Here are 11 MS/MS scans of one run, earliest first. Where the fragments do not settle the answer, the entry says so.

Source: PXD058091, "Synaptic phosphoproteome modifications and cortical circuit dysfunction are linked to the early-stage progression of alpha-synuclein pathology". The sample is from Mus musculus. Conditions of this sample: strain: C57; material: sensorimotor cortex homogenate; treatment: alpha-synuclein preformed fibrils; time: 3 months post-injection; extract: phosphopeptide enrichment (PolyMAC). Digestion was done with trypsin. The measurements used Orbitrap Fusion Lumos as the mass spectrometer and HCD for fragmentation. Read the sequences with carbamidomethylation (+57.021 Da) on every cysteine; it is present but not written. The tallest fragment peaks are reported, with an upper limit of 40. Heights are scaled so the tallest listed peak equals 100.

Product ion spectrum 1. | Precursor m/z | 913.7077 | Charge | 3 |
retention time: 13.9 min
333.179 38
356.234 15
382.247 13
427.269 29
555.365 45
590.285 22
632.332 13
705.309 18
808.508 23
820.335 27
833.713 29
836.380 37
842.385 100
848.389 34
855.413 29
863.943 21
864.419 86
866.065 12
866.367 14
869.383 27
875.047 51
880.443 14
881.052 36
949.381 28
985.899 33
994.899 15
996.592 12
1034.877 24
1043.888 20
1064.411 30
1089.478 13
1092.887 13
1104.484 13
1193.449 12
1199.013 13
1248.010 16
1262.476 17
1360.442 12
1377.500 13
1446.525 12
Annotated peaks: 333.179 = y3 +GEK, 590.285 = y5 +QE, 705.309 = y6 +D, 820.335 = y7 +D, 949.381 = y8 +E, 1064.411 = y9 +D, 1193.449 = y10 +E, 1360.442 = y11 +S(ph), 1092.887 = y19++, 356.234 = b3 +KNL, 427.269 = b4 +A, 555.365 = b5 +K, 808.508 = b8 +PGV, 996.592 = b10 +TS, 1262.476 = y11-H3PO4, 1377.500 = y12-H3PO4, 1043.888 = y19-H3PO4++, 1248.010 = b23-H3PO4++, 881.052 = precursor-H3PO4+++, 382.247 = internal-KPGV
Suggested sequence: KNLAKPGVTSTS(ph)DS(ph)EDEDDQEGEK
Est. probability: 0.45
Not ruled out: KNLAKPGVTST(ph)SDS(ph)EDEDDQEGEK (prob. 0.20); KNLAKPGVTS(ph)TSDS(ph)EDEDDQEGEK (prob. 0.20); KNLAKPGVT(ph)STSDS(ph)EDEDDQEGEK (prob. 0.10)
Organism: Mus musculus | Observed mass: 2738.101 Da

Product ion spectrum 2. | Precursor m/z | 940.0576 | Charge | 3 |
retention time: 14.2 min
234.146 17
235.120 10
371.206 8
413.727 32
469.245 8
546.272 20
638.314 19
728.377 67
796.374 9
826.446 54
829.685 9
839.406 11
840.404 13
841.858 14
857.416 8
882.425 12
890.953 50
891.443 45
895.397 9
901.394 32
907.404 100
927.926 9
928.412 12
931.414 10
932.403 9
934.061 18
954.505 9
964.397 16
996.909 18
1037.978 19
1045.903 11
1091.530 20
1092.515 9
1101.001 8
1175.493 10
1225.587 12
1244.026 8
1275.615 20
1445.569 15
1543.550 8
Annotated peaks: 234.146 = y2 +SK, 371.206 = y3 +H, 728.377 = y6 +PPY, 857.416 = y7 +E, 1091.530 = y9 +PH, 546.272 = y9++, 1275.615 = y11 +PS, 638.314 = y11++, 796.374 = y14++ +GMQ, 1037.978 = y18++, 1244.026 = y22++, 829.685 = y22+++, 1543.550 = b14, 1045.903 = b19++, 839.406 = y7-H2O, 840.404 = y7-NH3, 1101.001 = y20-H3PO4++, 1445.569 = b14-H3PO4, 996.909 = b19-H3PO4++, 1175.493 = b22-H3PO4++, 907.404 = precursor-H3PO4+++, 934.061 = precursor-H2O+++, 235.120 = internal-PH
Suggested sequence: DTDSTGS(ph)PDRDGMQPSPHEPPYHSK
Est. probability: 0.80
Observed mass: 2817.151 Da

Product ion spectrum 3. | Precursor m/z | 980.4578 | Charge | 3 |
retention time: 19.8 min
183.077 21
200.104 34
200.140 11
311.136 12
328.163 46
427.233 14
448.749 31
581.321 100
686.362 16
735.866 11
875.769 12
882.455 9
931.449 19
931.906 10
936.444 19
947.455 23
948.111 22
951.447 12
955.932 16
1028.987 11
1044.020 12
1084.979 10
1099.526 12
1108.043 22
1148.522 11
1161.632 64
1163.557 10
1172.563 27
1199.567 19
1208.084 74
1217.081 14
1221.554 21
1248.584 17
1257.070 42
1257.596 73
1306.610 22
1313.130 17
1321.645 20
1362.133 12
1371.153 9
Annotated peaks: 448.749 = y7++, 1161.632 = y10 +PPA, 581.321 = y10++, 1221.554 = y21++, 1257.070 = y22++ +A, 1306.610 = y23++ +V, 200.104 = b2 +AQ, 328.163 = b3 +Q, 427.233 = b4 +V, 1044.020 = y19-H3PO4++, 1108.043 = y20-H3PO4++, 1148.522 = y20-NH3++, 1172.563 = y21-H3PO4++, 1208.084 = y22-H3PO4++, 1321.645 = y24-H3PO4++, 1362.133 = y24-NH3++, 183.077 = b2-NH3, 311.136 = b3-NH3
Suggested sequence: AQQVAEQQSQQEQGGT(ph)PPAPHSPFRR
Est. probability: 0.45
Not ruled out: AQQVAEQQS(ph)QQEQGGTPPAPHSPFRR (prob. 0.40)
Organism: Mus musculus | Observed mass: 2938.352 Da

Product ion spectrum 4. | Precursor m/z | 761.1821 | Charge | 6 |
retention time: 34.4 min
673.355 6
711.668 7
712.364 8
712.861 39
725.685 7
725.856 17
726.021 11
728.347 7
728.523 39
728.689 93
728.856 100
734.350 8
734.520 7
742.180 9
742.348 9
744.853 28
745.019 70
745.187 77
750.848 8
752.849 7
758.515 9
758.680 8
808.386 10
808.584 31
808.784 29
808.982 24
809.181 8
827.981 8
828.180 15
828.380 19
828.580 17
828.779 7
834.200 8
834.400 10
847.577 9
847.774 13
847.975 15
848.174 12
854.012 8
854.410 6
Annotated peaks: no ion series assigned
Suggested sequence: no confident match
Observed mass: 4561.049 Da

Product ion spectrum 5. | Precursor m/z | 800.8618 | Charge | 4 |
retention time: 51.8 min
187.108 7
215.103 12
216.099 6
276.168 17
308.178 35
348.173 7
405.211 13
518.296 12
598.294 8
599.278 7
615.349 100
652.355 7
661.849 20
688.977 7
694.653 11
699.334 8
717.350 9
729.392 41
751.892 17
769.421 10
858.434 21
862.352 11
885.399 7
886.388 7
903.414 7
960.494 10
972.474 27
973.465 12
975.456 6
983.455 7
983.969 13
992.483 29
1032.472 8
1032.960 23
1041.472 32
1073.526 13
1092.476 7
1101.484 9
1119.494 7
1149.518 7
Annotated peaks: 276.168 = y2 +TR, 405.211 = y3 +E, 518.296 = y4 +L, 615.349 = y5 +P, 308.178 = y5++, 729.392 = y6 +N, 858.434 = y7 +E, 972.474 = y8 +N, 1073.526 = y9 +T, 1041.472 = y17++, 694.653 = y17+++, 1149.518 = y19++ +SE, 215.103 = b2 +VD, 717.350 = b7, 903.414 = b9 +GE, 1119.494 = b11 +SE, 992.483 = y17-H3PO4++, 1032.472 = y17-H2O++, 1032.960 = y17-NH3++, 699.334 = b7-H2O, 885.399 = b9-H2O, 886.388 = b9-NH3, 1101.484 = b11-H2O, 187.108 = a2, 216.099 = internal-TN
Suggested sequence: VDNSSLTGESEPQTRS(ph)PDFTNENPLETR
Est. probability: 0.80
Not ruled out: VDNSSLTGESEPQT(ph)RSPDFTNENPLETR (prob. 0.10)
Organism: Mus musculus | Observed mass: 3199.418 Da

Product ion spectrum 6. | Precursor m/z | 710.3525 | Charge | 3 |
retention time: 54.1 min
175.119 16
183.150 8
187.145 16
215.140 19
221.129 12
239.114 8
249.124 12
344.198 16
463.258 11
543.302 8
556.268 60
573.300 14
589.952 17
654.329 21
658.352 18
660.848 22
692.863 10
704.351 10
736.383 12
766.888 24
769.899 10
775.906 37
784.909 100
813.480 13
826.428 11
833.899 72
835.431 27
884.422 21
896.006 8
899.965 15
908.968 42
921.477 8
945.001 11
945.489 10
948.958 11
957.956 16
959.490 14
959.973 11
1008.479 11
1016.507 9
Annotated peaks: 175.119 = y1 +R, 543.302 = y4 +PRD, 573.300 = y10++, 658.352 = y12++ +GI, 833.899 = y15++ +PSS(ph), 884.422 = y16++ +T, 589.952 = y16+++, 957.956 = y17++ +F, 1008.479 = y18++ +T, 215.140 = b2 +IT, 463.258 = b4 +FT, 692.863 = y13-H3PO4++, 736.383 = y14-H3PO4++, 784.909 = y15-H3PO4++, 835.431 = y16-H3PO4++, 908.968 = y17-H3PO4++, 948.958 = y17-H2O++, 959.490 = y18-H3PO4++, 344.198 = b3-H2O, 187.145 = a2, 704.351 = precursor-H2O+++, 221.129 = internal-TF-CO, 249.124 = internal-TF
Suggested sequence: ITFTPSS(ph)GISSEVTVPRDR
Est. probability: 0.95
Backbone bonds with an ion: 8 of 18 | Organism: Mus musculus | Observed mass: 2128.036 Da

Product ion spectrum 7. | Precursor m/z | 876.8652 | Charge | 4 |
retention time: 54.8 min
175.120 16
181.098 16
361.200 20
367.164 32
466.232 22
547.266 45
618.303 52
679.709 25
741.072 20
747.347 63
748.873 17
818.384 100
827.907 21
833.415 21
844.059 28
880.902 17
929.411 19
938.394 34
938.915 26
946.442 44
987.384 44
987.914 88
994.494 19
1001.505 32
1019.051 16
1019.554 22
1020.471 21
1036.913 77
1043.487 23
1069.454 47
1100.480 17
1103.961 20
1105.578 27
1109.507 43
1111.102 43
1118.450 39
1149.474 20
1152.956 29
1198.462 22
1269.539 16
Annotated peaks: 175.120 = y1 +R, 361.200 = y2 +W, 547.266 = y4 +GE, 618.303 = y5 +A, 747.347 = y6 +E, 818.384 = y7 +A, 946.442 = y8 +Q, 1109.507 = y9 +Y, 1269.539 = y10 +C, 987.384 = b19++, 1036.913 = b20++ +V, 1118.450 = b21++ +Y, 1198.462 = b22++ +C, 929.411 = y8-NH3, 1100.480 = y19-H2O++, 938.394 = b19-H3PO4++, 1069.454 = b21-H3PO4++, 1149.474 = b22-H3PO4++
Suggested sequence: SGS(ph)RPQS(ph)PSGDAESRGDAAVYCYQAEAGEWR
Est. probability: 0.35
Not ruled out: SGSRPQS(ph)PS(ph)GDAESRGDAAVYCYQAEAGEWR (prob. 0.20); SGSRPQS(ph)PSGDAES(ph)RGDAAVYCYQAEAGEWR (prob. 0.15); S(ph)GSRPQS(ph)PSGDAESRGDAAVYCYQAEAGEWR (prob. 0.05)
Observed mass: 3503.432 Da

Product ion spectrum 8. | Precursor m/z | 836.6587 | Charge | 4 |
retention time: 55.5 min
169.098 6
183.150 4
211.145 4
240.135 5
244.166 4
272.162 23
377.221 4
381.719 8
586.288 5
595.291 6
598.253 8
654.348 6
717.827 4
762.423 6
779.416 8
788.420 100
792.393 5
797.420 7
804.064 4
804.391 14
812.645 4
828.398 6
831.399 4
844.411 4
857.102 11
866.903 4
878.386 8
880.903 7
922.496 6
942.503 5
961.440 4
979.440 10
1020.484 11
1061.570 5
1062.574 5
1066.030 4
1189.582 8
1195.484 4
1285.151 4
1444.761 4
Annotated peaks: 878.386 = y8, 979.440 = y9 +T, 1189.582 = y11 +PL, 595.291 = y11++, 792.393 = y15++, 880.903 = b17++, 961.440 = y9-H2O, 586.288 = y11-H2O++, 1020.484 = y19-H2O++
Suggested sequence: TPASSSETARPSNS(ph)PPLPPSLPLTGTAEEESR
Est. probability: 0.30
Not ruled out: T(ph)PASSSETARPSNSPPLPPSLPLTGTAEEESR (prob. 0.10); TPASS(ph)SETARPSNSPPLPPSLPLTGTAEEESR (prob. 0.05)
Observed mass: 3342.606 Da

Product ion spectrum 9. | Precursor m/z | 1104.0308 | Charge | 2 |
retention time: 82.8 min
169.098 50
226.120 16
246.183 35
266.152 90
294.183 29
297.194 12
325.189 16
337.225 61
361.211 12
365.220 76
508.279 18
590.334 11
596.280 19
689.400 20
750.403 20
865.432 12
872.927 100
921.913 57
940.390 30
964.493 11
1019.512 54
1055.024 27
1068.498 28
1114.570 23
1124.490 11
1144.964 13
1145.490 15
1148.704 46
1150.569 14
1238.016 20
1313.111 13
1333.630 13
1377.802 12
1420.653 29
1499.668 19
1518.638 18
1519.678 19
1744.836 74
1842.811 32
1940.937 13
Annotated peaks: 246.183 = y2 +VK, 361.211 = y3 +D, 508.279 = y4 +F, 750.403 = y6 +EL, 865.432 = y7 +D, 964.493 = y8 +V, 1150.569 = y10 +GE, 1518.638 = y14, 1842.811 = y18, 921.913 = y18++, 1068.498 = y21++ +PPV, 169.098 = b2 +AP, 266.152 = b3 +P, 365.220 = b4 +V, 590.334 = b7 +PGA, 689.400 = b8 +V, 1333.630 = y13-H3PO4, 1420.653 = y14-H3PO4, 1744.836 = y18-H3PO4, 872.927 = y18-H3PO4++, 1019.512 = y21-H3PO4++, 337.225 = a4, 1055.024 = precursor-H3PO4++, 226.120 = internal-PGA, 294.183 = internal-PPV, 325.189 = internal-VPGA
Suggested sequence: APPVPGAVSGGS(ph)GEVDELFDVK
Est. probability: 0.75
Not ruled out: APPVPGAVS(ph)GGSGEVDELFDVK (prob. 0.15)
Organism: Mus musculus | Observed mass: 2206.047 Da

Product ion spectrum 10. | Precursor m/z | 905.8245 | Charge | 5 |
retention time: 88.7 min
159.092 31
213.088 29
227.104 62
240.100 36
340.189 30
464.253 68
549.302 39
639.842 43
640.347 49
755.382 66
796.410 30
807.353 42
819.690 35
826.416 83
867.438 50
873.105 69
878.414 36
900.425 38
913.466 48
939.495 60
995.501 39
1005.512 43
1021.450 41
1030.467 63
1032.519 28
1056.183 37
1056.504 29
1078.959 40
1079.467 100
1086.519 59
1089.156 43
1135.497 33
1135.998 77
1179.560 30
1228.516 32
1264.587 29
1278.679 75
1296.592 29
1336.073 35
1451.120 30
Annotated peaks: 464.253 = y4, 755.382 = y6 +YQ, 826.416 = y7 +A, 939.495 = y8 +I, 1278.679 = y11 +PEI, 639.842 = y11++, 1336.073 = b23-NH3++, 340.189 = internal-PEI, 640.347 = y11++ iso1
Suggested sequence: IT(ph)DFGMCKENVFPGSTTRTFCGTPDYIAPEIIAYQPYGK
Est. probability: 0.15
Not ruled out: ITDFGMCKENVFPGSTTRTFCGTPDY(ph)IAPEIIAYQPYGK (prob. 0.15); ITDFGMCKENVFPGSTTRTFCGT(ph)PDYIAPEIIAYQPYGK (prob. 0.10); ITDFGMCKENVFPGS(ph)TTRTFCGTPDYIAPEIIAYQPYGK (prob. 0.05)
Observed mass: 4524.086 Da

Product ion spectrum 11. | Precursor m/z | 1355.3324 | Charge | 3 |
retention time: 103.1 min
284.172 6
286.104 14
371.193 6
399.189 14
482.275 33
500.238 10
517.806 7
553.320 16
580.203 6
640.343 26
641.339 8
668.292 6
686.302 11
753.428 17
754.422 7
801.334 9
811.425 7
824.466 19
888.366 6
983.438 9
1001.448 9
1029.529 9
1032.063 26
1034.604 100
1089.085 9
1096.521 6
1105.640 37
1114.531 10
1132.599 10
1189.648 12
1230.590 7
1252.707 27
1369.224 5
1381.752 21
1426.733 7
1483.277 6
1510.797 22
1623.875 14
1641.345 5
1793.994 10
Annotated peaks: 284.172 = y2 +HK, 482.275 = y4 +PT, 640.343 = y6 +SA, 753.428 = y7 +L, 824.466 = y8 +A, 1034.604 = y10 +PI, 517.806 = y10++, 1105.640 = y11 +A, 1252.707 = y12 +F, 1381.752 = y13 +E, 1510.797 = y14 +E, 1623.875 = y15 +L, 1793.994 = y17 +GL, 1032.063 = y20++ +PTA, 1089.085 = y21++ +N, 1132.599 = y22++ +S, 1369.224 = y26++, 1426.733 = y27++ +D, 1483.277 = y28++ +L, 286.104 = b3-H3PO4, 399.189 = b4-H3PO4, 500.238 = b5-H3PO4, 580.203 = b5-H2O, 686.302 = b7-H3PO4, 801.334 = b8-H3PO4, 888.366 = b9-H3PO4, 1001.448 = b10-H3PO4, 1114.531 = b11-H3PO4
Suggested sequence: TDS(ph)LTGEDSLLDCSLLSNPTAGLLEEFAPIALSAPTHK
Est. probability: 0.70
Not ruled out: T(ph)DSLTGEDSLLDCSLLSNPTAGLLEEFAPIALSAPTHK (prob. 0.25)
Organism: Mus musculus | Observed mass: 4062.975 Da